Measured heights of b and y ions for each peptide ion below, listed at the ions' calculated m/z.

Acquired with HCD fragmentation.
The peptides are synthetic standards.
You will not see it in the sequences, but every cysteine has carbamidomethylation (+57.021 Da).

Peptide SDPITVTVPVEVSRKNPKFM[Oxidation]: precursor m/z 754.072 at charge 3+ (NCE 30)
166.053 -> 5 "y1"
203.066 -> 8 "b2"
300.119 -> 41 "b3"
313.122 -> 9 "y2"
413.203 -> 11 "b4"
441.217 -> 2 "y3"
514.251 -> 10 "b5"
538.269 -> 17 "y4"
561.808 -> 2 "y9^2"
613.319 -> 5 "b6"
626.329 -> 2 "y10^2"
652.312 -> 4 "y5"
675.864 -> 1 "y11^2"
714.367 -> 2 "b7"
724.390 -> 92 "y12^2"
773.924 -> 25 "y13^2"
780.407 -> 1 "y6"
813.435 -> 1 "b8"
824.448 -> 70 "y14^2"
873.982 -> 41 "y15^2"
910.499 -> 3 "b17^2"
924.506 -> 100 "y16^2"
981.048 -> 11 "y17^2"
1023.540 -> 2 "y8"
1029.574 -> 6 "y18^2"
1122.609 -> 2 "y9"
1251.651 -> 2 "y10"
1350.720 -> 1 "y11"
1447.773 -> 16 "y12"

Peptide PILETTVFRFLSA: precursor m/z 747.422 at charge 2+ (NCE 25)
177.087 -> 12 "y2"
211.144 -> 96 "b2"
324.228 -> 35 "b3"
453.271 -> 53 "b4"
529.306 -> 8 "b9^2"
554.318 -> 30 "b5"
593.341 -> 14 "y5"
602.840 -> 44 "b10^2"
642.353 -> 8 "y11^2"
655.366 -> 8 "b6"
659.382 -> 42 "b11^2"
702.898 -> 26 "b12^2"
740.409 -> 34 "y6"
754.435 -> 6 "b7"
839.477 -> 53 "y7"
901.503 -> 5 "b8"
940.525 -> 81 "y8"
1041.573 -> 84 "y9"
1057.604 -> 6 "b9"
1170.615 -> 59 "y10"
1204.672 -> 9 "b10"
1283.699 -> 100 "y11"
1317.757 -> 8 "b11"
1396.783 -> 10 "y12"

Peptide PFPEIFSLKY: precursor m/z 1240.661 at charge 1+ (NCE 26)
245.128 -> 4 "b2"
471.224 -> 16 "b4"
510.292 -> 10 "y4"
584.308 -> 31 "b5"
657.361 -> 29 "y5"
731.376 -> 51 "b6"
770.445 -> 16 "y6"
818.408 -> 41 "b7"
931.492 -> 59 "b8"
996.540 -> 84 "y8"
1059.587 -> 100 "b9"
1143.609 -> 6 "y9"

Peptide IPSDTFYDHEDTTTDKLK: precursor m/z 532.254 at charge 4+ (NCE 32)
147.113 -> 31 "y1"
194.650 -> 3 "y3^2"
211.144 -> 15 "b2"
260.197 -> 26 "y2"
298.176 -> 3 "b3"
302.687 -> 13 "y5^2"
353.211 -> 6 "y6^2"
388.292 -> 28 "y3"
396.535 -> 8 "y10^3"
403.735 -> 8 "y7^2"
413.203 -> 4 "b4"
461.248 -> 4 "y8^2"
489.232 -> 3 "y12^3"
503.319 -> 33 "y4"
514.251 -> 15 "b5"
525.769 -> 3 "y9^2"
571.937 -> 5 "y14^3"
594.299 -> 31 "y10^2"
603.259 -> 3 "b10^2"
604.366 -> 59 "y5"
610.279 -> 4 "y15^3"
622.939 -> 4 "b16^3"
639.290 -> 7 "y16^3"
651.812 -> 24 "y11^2"
660.773 -> 11 "b11^2"
671.641 -> 100 "y17^3"
705.414 -> 13 "y6"
711.296 -> 6 "b12^2"
733.344 -> 49 "y12^2"
806.462 -> 13 "y7"
806.878 -> 40 "y13^2"
857.402 -> 35 "y14^2"
914.915 -> 31 "y15^2"
921.489 -> 17 "y8"
933.905 -> 3 "b16^2"
939.409 -> 2 "b8"
958.431 -> 53 "y16^2"
1050.531 -> 12 "y9"
1187.590 -> 6 "y10"
1302.617 -> 3 "y11"

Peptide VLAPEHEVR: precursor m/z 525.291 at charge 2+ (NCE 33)
175.119 -> 6 "y1"
213.160 -> 62 "b2"
270.648 -> 8 "y4^2"
274.187 -> 5 "y2"
284.197 -> 10 "b3"
335.169 -> 2 "y5^2"
383.696 -> 100 "y6^2"
403.230 -> 5 "y3"
419.214 -> 63 "y7^2"
475.756 -> 9 "y8^2"
540.289 -> 18 "y4"
669.331 -> 12 "y5"
766.384 -> 77 "y6"
837.421 -> 45 "y7"
950.505 -> 5 "y8"

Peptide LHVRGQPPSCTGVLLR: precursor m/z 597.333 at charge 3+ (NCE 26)
175.119 -> 4 "y1"
251.150 -> 25 "b2"
288.203 -> 1 "y2"
346.204 -> 28 "b6^2"
350.219 -> 1 "b3"
394.730 -> 31 "b7^2"
401.287 -> 5 "y3"
409.731 -> 6 "y7^2"
443.256 -> 9 "b8^2"
486.772 -> 12 "b9^2"
500.355 -> 4 "y4"
501.774 -> 4 "y9^2"
506.320 -> 1 "b4"
550.300 -> 100 "y10^2"
557.377 -> 17 "y5"
566.788 -> 7 "b10^2"
617.311 -> 5 "b11^2"
658.425 -> 17 "y6"
691.400 -> 73 "b6"
695.356 -> 2 "b13^2"
720.891 -> 10 "y13^2"
751.898 -> 2 "b14^2"
770.425 -> 55 "y14^2"
818.455 -> 14 "y7"
838.954 -> 6 "y15^2"
905.487 -> 17 "y8"
1002.540 -> 24 "y9"
1099.593 -> 9 "y10"

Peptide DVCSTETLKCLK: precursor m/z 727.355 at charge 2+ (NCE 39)
147.113 -> 100 "y1"
215.103 -> 43 "b2"
260.197 -> 27 "y2"
375.133 -> 26 "b3"
420.228 -> 51 "y3"
548.323 -> 31 "y4"
661.407 -> 19 "y5"
762.454 -> 30 "y6"
992.544 -> 16 "y8"
1079.577 -> 23 "y9"
1239.607 -> 15 "y10"

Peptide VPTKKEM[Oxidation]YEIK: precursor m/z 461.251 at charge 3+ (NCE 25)
147.113 -> 6 "y1"
197.128 -> 4 "b2"
260.197 -> 12 "y2"
298.176 -> 1 "b3"
342.208 -> 1 "b6^2"
389.239 -> 1 "y3"
414.694 -> 1 "y6^2"
415.726 -> 1 "b7^2"
426.271 -> 1 "b4"
478.742 -> 1 "y7^2"
497.257 -> 1 "b8^2"
542.789 -> 6 "y8^2"
552.303 -> 1 "y4"
554.366 -> 1 "b5"
561.779 -> 8 "b9^2"
593.313 -> 32 "y9^2"
618.321 -> 4 "b10^2"
641.839 -> 100 "y10^2"
699.338 -> 1 "y5"
828.381 -> 1 "y6"
956.476 -> 2 "y7"
1084.571 -> 1 "y8"
1122.550 -> 1 "b9"
1185.618 -> 1 "y9"

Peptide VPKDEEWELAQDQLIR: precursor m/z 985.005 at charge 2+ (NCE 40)
175.119 -> 62 "y1"
197.128 -> 14 "b2"
288.203 -> 10 "y2"
325.223 -> 8 "b3"
401.287 -> 8 "y3"
440.250 -> 9 "b4"
529.346 -> 100 "y4"
569.293 -> 4 "b5"
644.373 -> 14 "y5"
698.336 -> 7 "b6"
772.431 -> 17 "y6"
843.468 -> 43 "y7"
935.471 -> 5 "y15^2"
956.552 -> 61 "y8"
1085.595 -> 47 "y9"
1271.674 -> 53 "y10"
1400.717 -> 22 "y11"
1529.759 -> 18 "y12"
1644.786 -> 24 "y13"
1772.881 -> 9 "y14"

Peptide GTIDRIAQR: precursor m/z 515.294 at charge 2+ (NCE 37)
159.076 -> 20 "b2"
175.119 -> 77 "y1"
303.178 -> 16 "y2"
322.204 -> 100 "y5^2"
374.215 -> 35 "y3"
379.717 -> 5 "y6^2"
387.187 -> 4 "b4"
436.259 -> 5 "y7^2"
486.783 -> 2 "y8^2"
487.299 -> 42 "y4"
543.289 -> 25 "b5"
656.373 -> 9 "b6"
727.410 -> 23 "b7"
855.468 -> 48 "b8"

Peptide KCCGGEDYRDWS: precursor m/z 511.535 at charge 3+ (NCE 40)
106.050 -> 100 "y1"
225.085 -> 9 "b3^2"
253.596 -> 8 "b4^2"
282.107 -> 1 "b5^2"
289.133 -> 29 "b2"
292.129 -> 4 "y2"
449.164 -> 14 "b3"
506.185 -> 18 "b4"
563.206 -> 23 "b5"
563.257 -> 26 "y4"
563.724 -> 3 "b9^2"
621.237 -> 31 "b10^2"
692.249 -> 14 "b6"
726.321 -> 73 "y5"
807.276 -> 21 "b7"
841.348 -> 47 "y6"
970.390 -> 8 "y7"
1027.412 -> 2 "y8"
1084.433 -> 1 "y9"

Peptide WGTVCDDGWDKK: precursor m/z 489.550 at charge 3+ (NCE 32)
138.108 -> 11 "y2^2"
147.113 -> 40 "y1"
244.108 -> 21 "b2"
275.208 -> 100 "y2"
288.661 -> 6 "y4^2"
317.171 -> 48 "y5^2"
345.156 -> 12 "b3"
374.685 -> 27 "y6^2"
390.235 -> 48 "y3"
432.198 -> 4 "y7^2"
444.224 -> 19 "b4"
512.214 -> 63 "y8^2"
561.748 -> 38 "y9^2"
576.314 -> 24 "y4"
604.255 -> 1 "b5"
612.272 -> 11 "y10^2"
633.336 -> 76 "y5"
640.782 -> 51 "y11^2"
748.362 -> 51 "y6"
863.389 -> 60 "y7"
1023.420 -> 74 "y8"
1122.488 -> 12 "y9"